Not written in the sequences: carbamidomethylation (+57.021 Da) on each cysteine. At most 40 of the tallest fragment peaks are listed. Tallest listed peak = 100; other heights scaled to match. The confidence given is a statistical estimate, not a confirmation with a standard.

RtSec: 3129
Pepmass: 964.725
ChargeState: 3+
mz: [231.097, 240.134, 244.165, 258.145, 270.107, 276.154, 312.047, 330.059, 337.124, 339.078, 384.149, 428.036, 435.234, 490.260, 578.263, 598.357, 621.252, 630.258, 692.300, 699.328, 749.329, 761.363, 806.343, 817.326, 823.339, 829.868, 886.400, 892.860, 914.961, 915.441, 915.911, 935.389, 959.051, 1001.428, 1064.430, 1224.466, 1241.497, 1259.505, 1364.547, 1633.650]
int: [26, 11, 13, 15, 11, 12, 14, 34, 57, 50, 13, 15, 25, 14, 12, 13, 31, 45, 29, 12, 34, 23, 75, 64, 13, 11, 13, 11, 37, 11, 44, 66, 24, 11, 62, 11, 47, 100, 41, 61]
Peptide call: EEDDNEKRQDPGDNWEEGGGGGGGMEK
P(correct): 90%
Alternative assignments: none in contention
Modified residues: none; Formula: C114H170N36O51S; Theoretical neutral mass: 2891.1536 Da; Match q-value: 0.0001
Interpreted peaks: [(231.097, "a2"), (258.145, "y2-H2O"), (270.107, "internal DPG"), (276.154, "y2"), (384.149, "internal PGDN"), (578.263, "y6"), (621.252, "b10-H2O 2+"), (630.258, "b10 2+"), (692.300, "y8"), (749.329, "y9"), (806.343, "y10"), (817.326, "y17 2+"), (935.389, "y11"), (959.051, "precursor-NH3 3+"), (1064.430, "y12"), (1241.497, "b10-H2O"), (1259.505, "b10"), (1364.547, "y14"), (1633.650, "y17")]

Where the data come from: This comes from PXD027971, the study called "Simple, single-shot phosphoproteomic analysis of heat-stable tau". The study's record names Macaca mulatta and Rattus norvegicus. Sample conditions: material: dorsolateral prefrontal cortex; time: 7 years of age; age group: young; extract: heat-stable fraction, TiO2 phosphopeptide enrichment. Digestion of the proteins employed trypsin. The instrument in this experiment was Q Exactive.